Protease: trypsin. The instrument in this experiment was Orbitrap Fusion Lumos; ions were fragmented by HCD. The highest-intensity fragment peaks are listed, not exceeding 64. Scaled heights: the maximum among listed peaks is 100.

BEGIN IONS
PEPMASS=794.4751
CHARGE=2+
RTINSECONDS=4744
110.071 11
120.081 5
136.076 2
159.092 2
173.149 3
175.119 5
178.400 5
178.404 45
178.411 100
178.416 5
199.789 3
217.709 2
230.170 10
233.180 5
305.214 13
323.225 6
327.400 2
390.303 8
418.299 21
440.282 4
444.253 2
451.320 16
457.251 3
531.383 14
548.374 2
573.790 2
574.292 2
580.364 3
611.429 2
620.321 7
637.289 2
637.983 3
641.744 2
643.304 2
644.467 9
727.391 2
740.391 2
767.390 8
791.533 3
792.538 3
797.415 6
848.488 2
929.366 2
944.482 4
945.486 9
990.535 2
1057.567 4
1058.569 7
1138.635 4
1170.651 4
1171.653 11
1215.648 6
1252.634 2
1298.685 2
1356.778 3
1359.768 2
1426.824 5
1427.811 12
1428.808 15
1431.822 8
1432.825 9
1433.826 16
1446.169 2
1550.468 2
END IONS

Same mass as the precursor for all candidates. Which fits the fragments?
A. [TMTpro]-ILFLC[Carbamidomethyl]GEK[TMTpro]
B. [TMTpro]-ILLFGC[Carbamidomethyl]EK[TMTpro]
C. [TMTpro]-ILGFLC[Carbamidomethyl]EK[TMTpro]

B
Matched b and y ions: 8 for A, 11 for B and 7 for C.

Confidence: 99%
Fragment matches:
120.081 → imm F
305.214 → whole tag
390.303 → a_1
418.299 → b_1
451.320 → y_1
531.383 → b_2
580.364 → y_2
644.467 → b_3
740.391 → y_3
791.533 → b_4
797.415 → y_4
944.482 → y_5
1057.567 → y_6
1170.651 → y_7